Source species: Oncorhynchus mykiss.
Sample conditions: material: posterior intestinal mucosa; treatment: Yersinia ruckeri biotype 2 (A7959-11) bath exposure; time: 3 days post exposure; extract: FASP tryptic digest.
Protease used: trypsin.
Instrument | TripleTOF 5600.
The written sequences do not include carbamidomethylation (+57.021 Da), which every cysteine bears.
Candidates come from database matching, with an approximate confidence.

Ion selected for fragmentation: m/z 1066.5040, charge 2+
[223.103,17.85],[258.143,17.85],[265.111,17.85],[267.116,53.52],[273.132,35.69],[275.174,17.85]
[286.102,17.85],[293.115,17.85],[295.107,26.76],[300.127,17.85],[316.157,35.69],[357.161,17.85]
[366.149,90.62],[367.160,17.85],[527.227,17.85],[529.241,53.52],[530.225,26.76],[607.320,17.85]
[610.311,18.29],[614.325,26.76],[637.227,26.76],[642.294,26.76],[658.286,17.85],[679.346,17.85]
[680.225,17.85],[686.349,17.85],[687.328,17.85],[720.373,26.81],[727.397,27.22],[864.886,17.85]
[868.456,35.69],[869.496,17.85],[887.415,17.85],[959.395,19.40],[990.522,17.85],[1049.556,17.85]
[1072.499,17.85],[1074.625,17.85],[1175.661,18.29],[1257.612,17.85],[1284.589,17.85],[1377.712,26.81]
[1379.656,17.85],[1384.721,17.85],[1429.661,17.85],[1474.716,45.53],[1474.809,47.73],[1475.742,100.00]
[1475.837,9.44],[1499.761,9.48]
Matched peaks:
| m/z | ion |
|---|---|
| 258.143 | y2-NH3 |
| 267.116 | a2 |
| 275.174 | y2 |
| 295.107 | b2 |
| 366.149 | b3 |
| 720.373 | y6 |
| 1175.661 | y10 |
| 1377.712 | y12 |
Suggested sequence: MYAYEPSDTQLLLSNMQK
Match probability: 90%
Also possible: n/a
Molecular formula: C93H146N22O31S2 | Calculated monoisotopic mass: 2130.9966 Da | Error: -1.5 ppm | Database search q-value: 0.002 | Measured neutral mass: 2130.993 Da